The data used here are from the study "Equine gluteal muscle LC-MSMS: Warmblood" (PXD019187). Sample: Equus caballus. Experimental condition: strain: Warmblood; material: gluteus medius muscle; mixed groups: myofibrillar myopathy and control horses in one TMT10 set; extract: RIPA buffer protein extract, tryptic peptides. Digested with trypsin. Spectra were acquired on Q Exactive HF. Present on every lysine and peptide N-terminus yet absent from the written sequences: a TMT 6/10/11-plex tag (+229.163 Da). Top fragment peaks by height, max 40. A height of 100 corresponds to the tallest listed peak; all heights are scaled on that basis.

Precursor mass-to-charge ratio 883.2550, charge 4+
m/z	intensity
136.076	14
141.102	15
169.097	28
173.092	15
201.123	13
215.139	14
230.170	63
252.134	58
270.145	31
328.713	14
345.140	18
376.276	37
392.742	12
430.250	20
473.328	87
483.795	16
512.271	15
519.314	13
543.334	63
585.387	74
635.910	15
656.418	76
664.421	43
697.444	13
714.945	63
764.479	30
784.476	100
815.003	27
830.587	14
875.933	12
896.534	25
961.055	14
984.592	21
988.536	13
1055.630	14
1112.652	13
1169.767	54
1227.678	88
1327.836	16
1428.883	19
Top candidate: AELIQVTAGDPATLEYTVTGTPELKPK
Est. probability: 99%
Competing matches: -
Mods: only the fixed ones
Formula: C151[13C]12H268N33[15N]3O49
Theoretical neutral mass: 3528.9900 Da
Error: +0.3 ppm
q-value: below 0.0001
Protein match: Titin (TTN, A0A5F5PKC5)
Taxon: Equus caballus
Precursor neutral mass: 3528.991 Da
Order not fixed by the main ion series: A1-E2, V6-T7, P11-L14, P22-L24
Ions assigned: 784.48 b5, 1227.68 b10, 473.33 y2, 656.42 b4, 585.39 y6(2+), 543.33 b3, 714.95 y9(2+), 230.17 tag ion, 252.13 PAT-H2O internal, 1169.77 y6, 664.42 y8(2+), 376.28 y1, 270.15 PAT internal, 764.48 y10(2+), 169.10 PA internal, 815.00 y11(2+), 896.53 y12(2+), 984.59 b7, 430.25 b2, 1428.88 y9, 345.14 TAGD internal, 1327.84 y8, 635.91 y7(2+), 512.27 PATLE internal, 173.09 TA internal, 141.10 PA-CO internal, 136.08 immonium Y, 215.14 TL internal, 961.06 y13(2+), 1055.63 b8, 830.59 y3, 697.44 PELK internal, 201.12 VT internal, 1112.65 b9